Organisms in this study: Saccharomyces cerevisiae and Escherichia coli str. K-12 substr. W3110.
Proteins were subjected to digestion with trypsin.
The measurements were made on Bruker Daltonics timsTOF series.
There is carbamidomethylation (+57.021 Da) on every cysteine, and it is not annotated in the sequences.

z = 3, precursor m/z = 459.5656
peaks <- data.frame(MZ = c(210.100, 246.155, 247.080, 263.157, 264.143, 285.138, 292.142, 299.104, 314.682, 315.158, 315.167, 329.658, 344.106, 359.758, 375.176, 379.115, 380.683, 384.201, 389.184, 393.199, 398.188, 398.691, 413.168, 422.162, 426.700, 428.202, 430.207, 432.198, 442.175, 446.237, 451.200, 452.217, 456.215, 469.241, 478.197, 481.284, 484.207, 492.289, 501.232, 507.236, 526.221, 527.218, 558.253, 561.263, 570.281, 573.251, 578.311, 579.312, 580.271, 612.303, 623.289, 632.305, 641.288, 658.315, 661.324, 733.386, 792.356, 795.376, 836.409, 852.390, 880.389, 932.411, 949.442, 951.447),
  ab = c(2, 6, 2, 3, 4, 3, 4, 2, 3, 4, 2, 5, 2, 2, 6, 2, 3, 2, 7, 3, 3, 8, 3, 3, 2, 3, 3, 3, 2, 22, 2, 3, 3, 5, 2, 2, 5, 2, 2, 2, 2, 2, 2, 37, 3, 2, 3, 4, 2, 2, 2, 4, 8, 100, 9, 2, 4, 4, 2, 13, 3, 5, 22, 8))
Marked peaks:
mz,ion
246.155,y2 +AR
446.237,y4 +AE
561.263,y5 +D
658.315,y6 +P
329.658,y6^2
795.376,y7 +H
398.188,y7^2
852.390,y8 +G
426.700,y8^2
949.442,y9 +P
632.305,y12^2 +KGE
263.157,b5^2
641.288,y6-17
389.184,y7-18^2
932.411,y9-17
315.167,int(KGE)
413.168,int(PDAE)
Candidates:
1) LKGEPGHPDAEAR (0.99)
Elemental formula: C58H93N19O20
Calculated monoisotopic mass: 1375.6844 Da
Bond coverage: 8 of 12
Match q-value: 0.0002
Source protein: D-galactose/methyl-galactoside binding periplasmic protein MglB (mglB, P0AEE5)
Position in protein: 169-181
Termini: one end was not made by the enzyme
Order taken from the database: K2-E4, A10-E11, A12-R13